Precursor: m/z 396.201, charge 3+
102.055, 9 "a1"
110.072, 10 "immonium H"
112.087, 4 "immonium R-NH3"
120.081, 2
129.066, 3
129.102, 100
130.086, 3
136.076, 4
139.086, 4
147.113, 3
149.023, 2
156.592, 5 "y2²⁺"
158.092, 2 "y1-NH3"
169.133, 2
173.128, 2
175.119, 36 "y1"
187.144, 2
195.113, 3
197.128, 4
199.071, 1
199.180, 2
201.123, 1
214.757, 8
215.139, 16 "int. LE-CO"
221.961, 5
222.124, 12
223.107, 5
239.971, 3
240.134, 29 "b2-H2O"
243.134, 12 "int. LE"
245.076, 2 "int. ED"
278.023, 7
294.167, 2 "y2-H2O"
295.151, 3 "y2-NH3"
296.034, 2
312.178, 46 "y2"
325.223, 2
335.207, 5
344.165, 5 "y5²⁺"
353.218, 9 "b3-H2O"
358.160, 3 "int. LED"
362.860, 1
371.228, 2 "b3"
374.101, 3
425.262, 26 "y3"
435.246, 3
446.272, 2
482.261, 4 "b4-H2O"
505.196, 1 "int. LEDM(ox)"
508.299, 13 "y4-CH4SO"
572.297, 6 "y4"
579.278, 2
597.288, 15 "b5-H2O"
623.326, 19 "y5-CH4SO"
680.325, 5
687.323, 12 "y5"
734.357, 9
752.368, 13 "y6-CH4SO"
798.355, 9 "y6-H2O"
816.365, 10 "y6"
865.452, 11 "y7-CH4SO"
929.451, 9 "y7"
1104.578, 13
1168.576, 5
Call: EKLEDM(ox)LHR
Conf.: 99%
Mods: oxidation on M6
Theoretical neutral mass: 1185.5812 Da
Backbone bonds with an ion: 7 of 8
Neutral mass: 1185.581 Da
Stretches of unproven order: E1-K2

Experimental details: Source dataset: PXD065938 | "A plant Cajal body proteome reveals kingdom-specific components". Organism of origin: Nicotiana benthamiana. Conditions of this sample: material: leaf; extract: streptavidin-enriched biotinylated proteins; treatment: biotin labelling; method: Q Exactive HF, top7; pooled peak list. Cleaved with trypsin. Peaks come from MaxQuant's processed lists, in which most multiply charged fragments are given as 1+.